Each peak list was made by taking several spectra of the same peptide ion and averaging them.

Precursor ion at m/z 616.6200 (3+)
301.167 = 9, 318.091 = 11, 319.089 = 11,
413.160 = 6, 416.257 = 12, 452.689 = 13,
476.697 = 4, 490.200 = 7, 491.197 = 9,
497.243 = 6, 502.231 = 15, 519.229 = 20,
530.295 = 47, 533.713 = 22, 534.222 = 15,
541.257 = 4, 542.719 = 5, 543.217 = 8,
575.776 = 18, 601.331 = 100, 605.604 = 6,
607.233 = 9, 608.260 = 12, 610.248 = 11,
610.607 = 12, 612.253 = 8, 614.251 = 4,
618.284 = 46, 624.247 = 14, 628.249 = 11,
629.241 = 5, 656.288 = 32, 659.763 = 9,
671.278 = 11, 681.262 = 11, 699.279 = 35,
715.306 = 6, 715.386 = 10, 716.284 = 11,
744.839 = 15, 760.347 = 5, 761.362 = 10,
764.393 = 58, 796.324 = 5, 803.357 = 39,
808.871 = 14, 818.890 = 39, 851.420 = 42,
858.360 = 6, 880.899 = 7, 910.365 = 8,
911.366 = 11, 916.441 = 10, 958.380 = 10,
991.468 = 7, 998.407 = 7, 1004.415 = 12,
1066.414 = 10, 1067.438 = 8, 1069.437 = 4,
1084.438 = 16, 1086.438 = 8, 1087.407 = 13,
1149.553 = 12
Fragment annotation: 301.167 = y5++ | 416.257 = y3+ | 490.200 = b11-H2O++ | 491.197 = b5+ | 530.295 = y4+ | 533.713 = b12-H2O++ | 534.222 = b12-H2O++ isotope | 542.719 = b12++ | 601.331 = y5+ | 610.607 = parent-H2O+++ | 624.247 = b13++ | 628.249 = b6+ | 659.763 = b14++ | 671.278 = a7+ | 681.262 = b7-H2O+ | 699.279 = b7+ | 744.839 = y14++ | 764.393 = y6+ | 796.324 = b8+ | 808.871 = y15++ | 851.420 = y7+ | 880.899 = y17++ | 910.365 = b10+ | 1066.414 = b12-H2O+ | 1084.438 = b12+ | 1149.553 = y11+
Possible peptides:
1) SGSQMHAPGGSSYANIQR [99%]
Modifications: none | Matched intensity: 52%

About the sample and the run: The sample comes from Zea mays. Peptide fragmentation: CID.